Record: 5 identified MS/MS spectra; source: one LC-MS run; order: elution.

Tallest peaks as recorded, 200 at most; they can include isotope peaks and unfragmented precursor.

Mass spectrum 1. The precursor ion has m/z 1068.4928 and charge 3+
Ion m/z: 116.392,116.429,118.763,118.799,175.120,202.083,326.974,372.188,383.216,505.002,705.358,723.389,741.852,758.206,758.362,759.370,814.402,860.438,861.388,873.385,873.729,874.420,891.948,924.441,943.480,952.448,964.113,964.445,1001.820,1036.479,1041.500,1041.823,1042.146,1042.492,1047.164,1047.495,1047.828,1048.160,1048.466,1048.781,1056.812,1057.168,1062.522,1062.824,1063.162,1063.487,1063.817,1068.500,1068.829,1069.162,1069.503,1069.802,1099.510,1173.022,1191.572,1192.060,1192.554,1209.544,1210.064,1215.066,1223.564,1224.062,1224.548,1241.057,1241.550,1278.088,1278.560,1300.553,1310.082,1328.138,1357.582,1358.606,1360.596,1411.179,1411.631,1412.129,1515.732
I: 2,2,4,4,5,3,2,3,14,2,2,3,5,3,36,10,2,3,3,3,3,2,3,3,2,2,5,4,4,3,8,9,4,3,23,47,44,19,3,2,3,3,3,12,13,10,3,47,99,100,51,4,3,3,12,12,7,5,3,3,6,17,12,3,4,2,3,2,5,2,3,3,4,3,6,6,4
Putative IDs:
1) SNLGLTHHM(ox)FGRDHAGVGTYYDPYDAHR (probable, 90%)
Intensity explained: 37%
Fragment ions: y1 175.120, y3 383.216, y6 758.362, y7 873.385, y10 1300.553, y11 1357.582, y15++ 861.388, y21++ 1241.057, b2 202.083, b4 372.188, b7 723.389, b8 860.438, b13++ 741.852, b16++ 874.420, b18++ 952.448, b22++ 1223.564, b7-H2O 705.358, b9-CH4SO 943.480, b22-NH3++ 1215.066, precursor-CH4SO+++ 1047.164, precursor-NH3+++ 1062.824, y6 M+1 759.370, precursor-CH4SO+++ M+1 1047.495, precursor-CH4SO+++ M+2 1047.828, precursor-CH4SO+++ M+3 1048.160, precursor-NH3+++ M+1 1063.162, b22++ M+1 1224.062, y21++ M+1 1241.550

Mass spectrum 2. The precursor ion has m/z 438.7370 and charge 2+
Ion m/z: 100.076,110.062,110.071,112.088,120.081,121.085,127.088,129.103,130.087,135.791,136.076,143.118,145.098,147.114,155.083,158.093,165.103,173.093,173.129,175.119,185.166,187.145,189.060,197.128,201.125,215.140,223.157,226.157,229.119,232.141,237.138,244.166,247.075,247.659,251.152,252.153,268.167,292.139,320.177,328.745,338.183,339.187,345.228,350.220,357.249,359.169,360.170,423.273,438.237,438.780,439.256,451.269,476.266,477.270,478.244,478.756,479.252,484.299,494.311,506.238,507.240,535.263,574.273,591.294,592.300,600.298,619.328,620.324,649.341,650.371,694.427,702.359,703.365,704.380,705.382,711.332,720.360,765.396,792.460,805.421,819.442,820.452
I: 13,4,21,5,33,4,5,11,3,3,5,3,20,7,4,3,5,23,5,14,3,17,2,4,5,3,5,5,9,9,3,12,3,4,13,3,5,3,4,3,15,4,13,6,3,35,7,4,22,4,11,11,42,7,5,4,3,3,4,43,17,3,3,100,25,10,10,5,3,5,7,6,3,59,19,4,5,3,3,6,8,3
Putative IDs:
1) ATIDMLGR (confident, 99%)
Intensity explained: 47%
Fragment ions: y1 175.119, y2 232.141, y3 345.228, y4 476.266, y5 591.294, y6 704.380, y7 805.421, b2 173.093, b7 702.359, y1-NH3 158.093, y5-NH3 574.273, b2-H2O 155.083, b3-H2O 268.167, a2 145.098, internal TI-CO 187.145, internal TI-H2O 197.128, internal ID-CO 201.125, internal TI 215.140, internal ID 229.119, internal DM 247.075, Imm-R-NH3 112.088, y4 M+1 477.270, y5 M+1 592.300, b7 M+1 703.365, y6 M+1 705.382
Probable co-eluting peptide: RSDFITVHLPK (3+), giving y1 147.114, y2 244.166, y3 357.249, b3 359.169, y4 494.311, b4 506.238, y6 694.427, b7 819.442

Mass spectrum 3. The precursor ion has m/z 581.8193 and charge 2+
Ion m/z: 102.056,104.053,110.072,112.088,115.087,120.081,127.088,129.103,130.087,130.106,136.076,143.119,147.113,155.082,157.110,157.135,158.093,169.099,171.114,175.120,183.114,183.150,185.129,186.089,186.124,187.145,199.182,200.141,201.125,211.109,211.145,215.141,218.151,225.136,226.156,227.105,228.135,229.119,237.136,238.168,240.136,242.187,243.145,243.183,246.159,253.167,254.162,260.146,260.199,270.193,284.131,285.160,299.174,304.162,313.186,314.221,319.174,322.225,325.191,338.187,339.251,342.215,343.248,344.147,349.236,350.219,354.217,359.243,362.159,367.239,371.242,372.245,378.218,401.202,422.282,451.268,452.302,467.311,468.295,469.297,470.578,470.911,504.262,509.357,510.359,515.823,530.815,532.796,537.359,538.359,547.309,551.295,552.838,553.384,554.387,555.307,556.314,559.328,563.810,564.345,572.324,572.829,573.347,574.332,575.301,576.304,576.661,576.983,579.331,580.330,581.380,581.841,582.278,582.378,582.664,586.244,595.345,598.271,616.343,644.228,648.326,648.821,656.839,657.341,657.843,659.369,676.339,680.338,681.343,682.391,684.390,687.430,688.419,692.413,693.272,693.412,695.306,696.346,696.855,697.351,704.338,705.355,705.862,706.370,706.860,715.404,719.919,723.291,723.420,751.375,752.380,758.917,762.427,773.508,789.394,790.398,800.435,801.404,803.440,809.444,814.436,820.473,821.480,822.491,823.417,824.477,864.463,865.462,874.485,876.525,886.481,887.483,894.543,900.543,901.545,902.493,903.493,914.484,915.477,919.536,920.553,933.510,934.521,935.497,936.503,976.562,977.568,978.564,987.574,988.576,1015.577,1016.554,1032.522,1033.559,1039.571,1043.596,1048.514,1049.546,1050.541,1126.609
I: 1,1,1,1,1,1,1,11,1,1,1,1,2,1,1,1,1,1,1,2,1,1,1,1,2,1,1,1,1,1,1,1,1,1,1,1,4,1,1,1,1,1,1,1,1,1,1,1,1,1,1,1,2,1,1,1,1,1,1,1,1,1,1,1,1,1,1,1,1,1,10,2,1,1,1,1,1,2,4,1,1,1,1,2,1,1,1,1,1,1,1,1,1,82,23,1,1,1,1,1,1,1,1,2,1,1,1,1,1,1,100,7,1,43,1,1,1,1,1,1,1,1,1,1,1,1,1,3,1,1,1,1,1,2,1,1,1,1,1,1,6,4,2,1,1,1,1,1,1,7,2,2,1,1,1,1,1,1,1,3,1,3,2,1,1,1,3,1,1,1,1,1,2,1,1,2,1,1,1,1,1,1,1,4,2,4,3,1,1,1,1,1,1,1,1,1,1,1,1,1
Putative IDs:
1) LNALAENVYR (probable, 90%)
Intensity explained: 8%
Fragment ions: y1 175.120, y2 338.187, y4 551.295, y5 680.338, y6 751.375, y7 864.463, y8 935.497, y9 1049.546, b2 228.135, b3 299.174, y1-H2O 157.110, y1-NH3 158.093, y9-NH3 1032.522, b2-NH3 211.109, a2 200.141, Imm-E 102.056, Imm-R-NH3 112.088, Imm-Y 136.076, y5 M+1 681.343, y6 M+1 752.380, y7 M+1 865.462, y8 M+1 936.503, y9 M+1 1050.541

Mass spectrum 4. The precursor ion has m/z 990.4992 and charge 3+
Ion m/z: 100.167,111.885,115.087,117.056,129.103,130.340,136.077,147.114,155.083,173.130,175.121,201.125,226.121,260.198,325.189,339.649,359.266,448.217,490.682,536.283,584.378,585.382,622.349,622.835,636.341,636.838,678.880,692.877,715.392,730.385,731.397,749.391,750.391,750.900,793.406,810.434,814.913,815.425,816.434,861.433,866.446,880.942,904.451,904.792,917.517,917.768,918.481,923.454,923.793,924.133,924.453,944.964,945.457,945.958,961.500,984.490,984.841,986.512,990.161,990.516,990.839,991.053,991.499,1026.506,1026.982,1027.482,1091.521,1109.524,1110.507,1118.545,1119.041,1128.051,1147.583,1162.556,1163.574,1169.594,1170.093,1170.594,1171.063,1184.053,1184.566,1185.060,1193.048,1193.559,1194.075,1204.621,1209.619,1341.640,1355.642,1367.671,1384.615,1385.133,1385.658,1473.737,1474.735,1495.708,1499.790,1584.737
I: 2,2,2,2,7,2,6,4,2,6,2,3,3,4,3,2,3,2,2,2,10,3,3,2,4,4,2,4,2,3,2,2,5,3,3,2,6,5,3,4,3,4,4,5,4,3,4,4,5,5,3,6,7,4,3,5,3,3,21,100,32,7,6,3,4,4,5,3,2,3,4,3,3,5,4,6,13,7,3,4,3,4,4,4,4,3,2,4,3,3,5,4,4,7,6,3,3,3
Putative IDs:
1) SLGPFEPHRLHLDEMEYTTMPQVLK at M+1 (probable, 90%)
Intensity explained: 33%
Fragment ions: y1 147.114, y2 260.198, y3 359.266, y5 584.378, y8 917.517, y10 1209.619, y13 1584.737, y19++ 1169.594, y22+++ 904.451, b2 201.125, b11++ 636.341, b12++ 692.877, b13 1499.790, b13++ 750.391, b14++ 814.913, b16++ 944.964, b17++ 1026.506, b20++ 1193.048, y1-H2O 129.103, b19-H2O++ 1118.545, b20-H2O++ 1184.053, a2 173.130, precursor-NH3+++ 984.490, precursor+++ 990.161, internal PQV 325.189, Imm-Y 136.077, y5 M+1 585.382, b11++ M+1 636.838, y22+++ M+1 904.792, b19-H2O++ M+1 1119.041, y19++ M+1 1170.093, y19++ M+2 1170.594, b20++ M+1 1193.559

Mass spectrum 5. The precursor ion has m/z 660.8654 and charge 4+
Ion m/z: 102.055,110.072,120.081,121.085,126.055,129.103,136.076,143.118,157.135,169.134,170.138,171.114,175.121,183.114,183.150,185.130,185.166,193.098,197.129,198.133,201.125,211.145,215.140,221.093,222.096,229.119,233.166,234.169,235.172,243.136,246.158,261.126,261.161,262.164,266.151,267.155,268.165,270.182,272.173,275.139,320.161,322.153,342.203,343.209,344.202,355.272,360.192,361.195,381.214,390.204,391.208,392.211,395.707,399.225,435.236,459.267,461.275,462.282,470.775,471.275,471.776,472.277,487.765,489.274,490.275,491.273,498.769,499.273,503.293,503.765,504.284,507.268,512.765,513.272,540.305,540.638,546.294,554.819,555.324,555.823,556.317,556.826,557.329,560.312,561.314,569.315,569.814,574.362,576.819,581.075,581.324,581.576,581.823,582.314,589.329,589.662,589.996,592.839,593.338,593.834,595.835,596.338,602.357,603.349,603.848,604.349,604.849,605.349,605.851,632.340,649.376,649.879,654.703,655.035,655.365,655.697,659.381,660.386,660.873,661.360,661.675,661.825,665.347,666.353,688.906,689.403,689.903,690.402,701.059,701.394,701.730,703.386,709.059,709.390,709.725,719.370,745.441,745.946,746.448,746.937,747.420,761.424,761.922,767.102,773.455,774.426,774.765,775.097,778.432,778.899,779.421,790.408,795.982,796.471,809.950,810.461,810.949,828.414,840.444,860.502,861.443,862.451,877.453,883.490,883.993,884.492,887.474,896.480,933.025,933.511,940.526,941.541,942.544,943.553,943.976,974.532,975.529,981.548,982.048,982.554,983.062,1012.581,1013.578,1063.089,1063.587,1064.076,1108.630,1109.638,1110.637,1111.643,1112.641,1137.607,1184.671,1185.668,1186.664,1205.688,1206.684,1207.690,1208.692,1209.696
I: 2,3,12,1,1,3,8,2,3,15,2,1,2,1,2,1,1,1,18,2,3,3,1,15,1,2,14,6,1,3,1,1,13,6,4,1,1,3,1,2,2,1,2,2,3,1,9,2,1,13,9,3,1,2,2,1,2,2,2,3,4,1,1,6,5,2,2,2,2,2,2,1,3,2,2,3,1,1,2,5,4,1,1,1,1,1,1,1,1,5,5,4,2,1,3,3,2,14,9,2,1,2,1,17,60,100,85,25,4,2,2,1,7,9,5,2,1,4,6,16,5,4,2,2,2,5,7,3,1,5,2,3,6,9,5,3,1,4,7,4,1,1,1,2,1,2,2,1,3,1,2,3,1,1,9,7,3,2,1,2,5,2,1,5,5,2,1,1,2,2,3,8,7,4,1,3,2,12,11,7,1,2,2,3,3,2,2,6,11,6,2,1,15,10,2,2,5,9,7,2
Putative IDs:
1) YGVPVYPVFPSHIPLLAASEKEAR (confident, 99%)
Intensity explained: 29%
Fragment ions: y1 175.121, y2 246.158, y4 503.293, y5 632.340, y6 719.370, y6++ 360.192, y7 790.408, y7++ 395.707, y8 861.443, y9 974.532, y9++ 487.765, y11 1184.671, y11++ 592.839, y12++ 649.376, y14++ 761.424, y15++ 809.950, y15+++ 540.305, y16++ 883.490, y16+++ 589.329, y17++ 933.025, y18++ 981.548, y18+++ 654.703, y19++ 1063.089, y19+++ 709.059, y21+++ 774.426, y21++++ 581.075, b2 221.093, b3 320.161, y13-NH3++ 709.390, a2 193.098, internal PSH 322.153, internal PSHI 435.236, internal PVYPV 556.317, internal PVFPSH 665.347, internal PVYPVF 703.386, Imm-E 102.055, Imm-H 110.072, Imm-F 120.081, Imm-Y 136.076, Imm-F M+1 121.085, b2 M+1 222.096, y15+++ M+1 540.638, y21++++ M+1 581.324, y21++++ M+2 581.576, y21++++ M+3 581.823, y16+++ M+1 589.662, y16+++ M+2 589.996, y11++ M+1 593.338, y11++ M+2 593.834, y12++ M+1 649.879, y18+++ M+1 655.035, y18+++ M+2 655.365, y18+++ M+3 655.697, internal PVFPSH M+1 666.353, y14++ M+1 761.922, y21+++ M+1 774.765, y21+++ M+2 775.097, y8 M+1 862.451, y16++ M+1 883.993, y16++ M+2 884.492, y9 M+1 975.529, y18++ M+1 982.048, y18++ M+2 982.554, y18++ M+3 983.062, y19++ M+1 1063.587, y11 M+1 1185.668, y11 M+2 1186.664
Probable co-eluting peptide: FLEVIGLPPAPQMIKAPR (3+), giving b2 261.161, y2 272.173, y3 343.209, b3 390.204, b4 489.274, b5 602.357, b6 659.381, y10 1108.630, y11 1205.688

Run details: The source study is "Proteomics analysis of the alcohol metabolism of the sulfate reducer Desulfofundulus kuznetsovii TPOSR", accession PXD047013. The sample derives from Desulfofundulus sp. TPOSR. Conditions of this sample: strain: TPOSR (DSM 110707); genome: GCF_011393055.1; material: cells; treatment: lactate (20 mM) as electron donor; time: mid-exponential phase. The proteins were cleaved with trypsin. Data were collected with HCD fragmentation on Orbitrap Exploris 480.